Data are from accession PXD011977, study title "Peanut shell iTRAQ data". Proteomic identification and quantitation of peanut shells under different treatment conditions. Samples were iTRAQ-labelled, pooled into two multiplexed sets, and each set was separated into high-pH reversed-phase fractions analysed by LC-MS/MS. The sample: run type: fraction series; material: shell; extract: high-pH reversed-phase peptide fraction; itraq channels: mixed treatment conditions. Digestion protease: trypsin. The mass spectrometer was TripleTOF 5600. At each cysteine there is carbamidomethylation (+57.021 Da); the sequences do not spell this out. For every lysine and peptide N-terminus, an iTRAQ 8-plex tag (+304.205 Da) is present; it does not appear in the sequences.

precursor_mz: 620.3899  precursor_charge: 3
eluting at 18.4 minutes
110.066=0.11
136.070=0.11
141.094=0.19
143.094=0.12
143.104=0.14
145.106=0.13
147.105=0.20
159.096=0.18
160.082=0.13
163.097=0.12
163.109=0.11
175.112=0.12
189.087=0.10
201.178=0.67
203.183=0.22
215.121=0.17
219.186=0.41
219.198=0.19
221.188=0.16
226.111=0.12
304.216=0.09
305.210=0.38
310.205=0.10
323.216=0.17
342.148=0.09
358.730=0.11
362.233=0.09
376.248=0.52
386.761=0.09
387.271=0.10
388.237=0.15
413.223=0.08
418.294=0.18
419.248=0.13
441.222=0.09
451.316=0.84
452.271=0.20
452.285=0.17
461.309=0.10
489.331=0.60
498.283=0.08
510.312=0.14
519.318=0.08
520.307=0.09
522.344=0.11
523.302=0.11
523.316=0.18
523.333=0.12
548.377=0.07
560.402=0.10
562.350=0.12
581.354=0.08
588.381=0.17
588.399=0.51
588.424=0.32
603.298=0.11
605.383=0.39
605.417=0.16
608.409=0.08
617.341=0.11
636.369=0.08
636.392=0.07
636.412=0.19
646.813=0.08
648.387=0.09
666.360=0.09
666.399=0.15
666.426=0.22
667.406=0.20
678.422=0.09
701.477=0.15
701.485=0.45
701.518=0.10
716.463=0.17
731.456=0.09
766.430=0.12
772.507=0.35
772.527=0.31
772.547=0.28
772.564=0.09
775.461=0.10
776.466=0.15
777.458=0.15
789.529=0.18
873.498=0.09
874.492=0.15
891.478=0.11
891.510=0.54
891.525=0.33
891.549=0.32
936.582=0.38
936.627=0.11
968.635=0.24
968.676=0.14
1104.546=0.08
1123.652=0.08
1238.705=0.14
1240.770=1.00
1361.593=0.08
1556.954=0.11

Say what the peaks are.
y1 +K: 451.316
y3 +SQ: 666.399
y5 +PQ: 891.525
y9++: 636.392
b1 +A: 376.248
b2 +I: 489.331
b3 +V: 588.399
b4 +L: 701.485
b5 +A: 772.527
b7 +PV: 968.635
y2-NH3: 562.350
y3-H2O: 648.387
y4-H2O: 776.466
y5-H2O: 873.498
y5-NH3: 874.492
a3: 560.402
intact tag: 305.210

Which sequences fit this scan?
AIVLAPVPQSQK (very high)

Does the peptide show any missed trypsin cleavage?
No.

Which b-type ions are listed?
b1, b2, b3, b4, b5 and b7.

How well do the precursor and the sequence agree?
From the calculated m/z, 620.3907, an error of -1.2 ppm follows.

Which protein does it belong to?
Serine/threonine-protein phosphatase 2A activator (Ahy_A03g017035, A0A445E5B9), residues 72 to 83; it is shared, with other genes numbering 1.